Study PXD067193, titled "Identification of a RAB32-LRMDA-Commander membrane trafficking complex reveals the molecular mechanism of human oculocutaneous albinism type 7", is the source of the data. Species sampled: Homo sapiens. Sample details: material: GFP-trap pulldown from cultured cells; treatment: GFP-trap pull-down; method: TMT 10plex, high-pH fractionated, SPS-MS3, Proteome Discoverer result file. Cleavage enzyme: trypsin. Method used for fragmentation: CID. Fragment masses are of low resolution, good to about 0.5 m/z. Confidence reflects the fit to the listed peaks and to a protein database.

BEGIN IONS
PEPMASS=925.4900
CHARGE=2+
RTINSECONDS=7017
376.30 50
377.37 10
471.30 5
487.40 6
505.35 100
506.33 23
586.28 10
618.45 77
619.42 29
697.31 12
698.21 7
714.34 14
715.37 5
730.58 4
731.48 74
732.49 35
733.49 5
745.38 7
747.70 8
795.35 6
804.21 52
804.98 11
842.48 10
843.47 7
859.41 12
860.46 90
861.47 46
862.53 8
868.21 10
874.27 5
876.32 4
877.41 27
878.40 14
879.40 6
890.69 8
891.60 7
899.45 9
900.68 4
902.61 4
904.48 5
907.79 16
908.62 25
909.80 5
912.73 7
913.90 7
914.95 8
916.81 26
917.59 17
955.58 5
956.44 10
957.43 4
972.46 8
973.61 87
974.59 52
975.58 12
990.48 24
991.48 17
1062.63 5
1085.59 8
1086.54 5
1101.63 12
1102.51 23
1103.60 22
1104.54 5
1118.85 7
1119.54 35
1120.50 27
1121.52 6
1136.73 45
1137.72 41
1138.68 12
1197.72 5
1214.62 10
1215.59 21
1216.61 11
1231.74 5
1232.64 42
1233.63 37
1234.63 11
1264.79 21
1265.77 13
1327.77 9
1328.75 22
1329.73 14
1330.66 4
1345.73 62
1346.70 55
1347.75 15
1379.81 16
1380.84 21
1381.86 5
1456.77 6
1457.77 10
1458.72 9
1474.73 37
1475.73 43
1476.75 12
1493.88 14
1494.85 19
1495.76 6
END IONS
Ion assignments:
ion	m/z
y(1) +K[TMT6plex]	376.30
y(2) +E	505.35
y(3) +L	618.45
y(4) +L	731.48
y(5) +E	860.46
y(6) +L	973.61
y(7) +Y	1136.73
y(8) +Q	1264.79
y(9) +D	1379.81
y(10) +N	1493.88
y(11)^2 +L	804.21
y(12)^2 +Q	868.21
b(4)	471.30
b(5) +D	586.28
b(6) +Q	714.34
b(7) +Y	877.41
b(8) +L	990.48
b(9) +E	1119.54
b(10) +L	1232.64
b(11) +L	1345.73
b(12) +E	1474.73
y(6)-H2O	955.58
b(6)-NH3	697.31
b(7)-H2O	859.41
b(8)-H2O	972.46
b(9)-NH3	1102.51
b(10)-H2O	1214.62
b(10)-NH3	1215.59
b(11)-H2O	1327.77
b(11)-NH3	1328.75
b(12)-H2O	1456.77
b(12)-NH3	1457.77
p-H2O^2	916.81
y(1) isotope	377.37
y(2) isotope	506.33
y(3) isotope	619.42
b(6)-NH3 isotope	698.21
b(6) isotope	715.37
y(4) isotope	732.49
y(5) isotope	861.47
b(7) isotope	878.40
y(6) isotope	974.59
b(8) isotope	991.48
b(9) isotope	1120.50
b(10)-NH3 isotope	1216.61
b(10) isotope	1233.63
y(8) isotope	1265.77
b(11)-NH3 isotope	1329.73
b(11) isotope	1346.70
b(12)-NH3 isotope	1458.72
Best match: DQLNDQYLELLEK[TMT6plex] (very strong)
Modified residues: a TMT 6/10/11-plex tag on K13; Formula: C79[13C]4H133N18[15N]O28; Monoisotopic mass: 1848.9672 Da; Bonds covered: 12 of 12; Residues whose order the peaks leave open: none